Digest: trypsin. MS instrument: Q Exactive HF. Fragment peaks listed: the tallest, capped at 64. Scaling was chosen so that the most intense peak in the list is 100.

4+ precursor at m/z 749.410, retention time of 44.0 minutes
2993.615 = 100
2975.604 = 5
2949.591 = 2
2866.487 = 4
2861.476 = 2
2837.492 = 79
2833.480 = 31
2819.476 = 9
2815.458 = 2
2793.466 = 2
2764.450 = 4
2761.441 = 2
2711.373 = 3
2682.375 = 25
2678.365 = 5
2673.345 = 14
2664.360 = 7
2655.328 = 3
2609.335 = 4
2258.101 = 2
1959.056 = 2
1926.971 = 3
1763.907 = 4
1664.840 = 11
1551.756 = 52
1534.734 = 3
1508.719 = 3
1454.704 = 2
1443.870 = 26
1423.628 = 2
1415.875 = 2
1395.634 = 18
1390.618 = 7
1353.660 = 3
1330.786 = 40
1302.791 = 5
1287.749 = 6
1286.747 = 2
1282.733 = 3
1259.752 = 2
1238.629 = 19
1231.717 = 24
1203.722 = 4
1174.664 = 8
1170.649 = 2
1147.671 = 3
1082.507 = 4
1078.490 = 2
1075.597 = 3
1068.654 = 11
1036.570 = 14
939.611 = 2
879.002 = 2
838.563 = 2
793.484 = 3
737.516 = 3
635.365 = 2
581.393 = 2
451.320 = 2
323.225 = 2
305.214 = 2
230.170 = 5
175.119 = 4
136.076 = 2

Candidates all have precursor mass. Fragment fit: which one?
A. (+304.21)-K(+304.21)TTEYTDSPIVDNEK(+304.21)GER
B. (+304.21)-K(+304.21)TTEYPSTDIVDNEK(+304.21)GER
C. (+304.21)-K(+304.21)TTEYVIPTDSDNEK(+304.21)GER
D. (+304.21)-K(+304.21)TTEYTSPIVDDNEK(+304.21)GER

(C)
Ion matches (b and y): 12 for A, 12 for B, 20 for C and 12 for D.

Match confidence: secure
Peak assignments: 136.076 imm(Y); 175.119 y1; 305.214 cleaved tag; 737.516 b1; 793.484 y4; 838.563 b2; 879.002 b10 2+; 939.611 b3; 1036.570 y6; 1068.654 b4; 1203.722 a5; 1231.717 b5; 1238.629 y8; 1302.791 a6; 1330.786 b6; 1353.660 y9; 1415.875 a7; 1443.870 b7; 1454.704 y10; 1534.734 y11-NH3; 1551.756 y11; 1664.840 y12; 1763.907 y13; 1926.971 y14; 1959.056 b12; 2258.101 y17